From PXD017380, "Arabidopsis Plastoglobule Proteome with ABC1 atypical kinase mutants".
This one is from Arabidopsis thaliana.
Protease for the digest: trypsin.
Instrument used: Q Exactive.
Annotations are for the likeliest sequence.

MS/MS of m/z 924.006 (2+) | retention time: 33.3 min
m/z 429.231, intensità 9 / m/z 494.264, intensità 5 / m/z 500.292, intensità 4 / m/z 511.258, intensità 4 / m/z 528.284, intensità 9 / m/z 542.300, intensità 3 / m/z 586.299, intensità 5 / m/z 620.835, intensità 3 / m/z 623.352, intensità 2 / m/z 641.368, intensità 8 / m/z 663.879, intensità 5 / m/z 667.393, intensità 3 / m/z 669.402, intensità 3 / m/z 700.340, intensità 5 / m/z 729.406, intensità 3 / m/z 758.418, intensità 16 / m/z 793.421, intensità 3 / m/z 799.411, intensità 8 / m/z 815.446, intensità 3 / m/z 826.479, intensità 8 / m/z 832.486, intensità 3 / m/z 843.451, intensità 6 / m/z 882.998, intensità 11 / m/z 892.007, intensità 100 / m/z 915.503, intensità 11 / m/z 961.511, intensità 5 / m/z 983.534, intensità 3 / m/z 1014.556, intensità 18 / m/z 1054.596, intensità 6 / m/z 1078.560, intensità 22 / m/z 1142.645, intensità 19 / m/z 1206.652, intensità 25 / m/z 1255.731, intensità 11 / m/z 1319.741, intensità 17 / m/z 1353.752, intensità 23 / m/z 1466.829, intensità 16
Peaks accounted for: 494.26 -> y4 | 793.42 -> y7 +EGI | 1078.56 -> y10 +GLD | 1206.65 -> y11 +K | 1319.74 -> y12 +I | 528.28 -> b6 | 641.37 -> b7 +I | 826.48 -> b9 +KG | 1054.60 -> b11 +LD | 620.84 -> b13^2 +EG | 1353.75 -> b14 +I | 1466.83 -> b15 +L | 1014.56 -> y10-64 | 1255.73 -> y12-64 | 511.26 -> b6-17 | 623.35 -> b7-18 | 500.29 -> a6 | 892.01 -> parent-64^2 | 915.50 -> parent-17^2
Peptide call: VGSGQVIKGLDEGILSM(ox)K, highly likely, 90%
PTMs: oxidation on M17; Bond coverage: 8 of 17; Order not shown by the fragments: V1-V6, L10-D11, E12-G13, S16-K18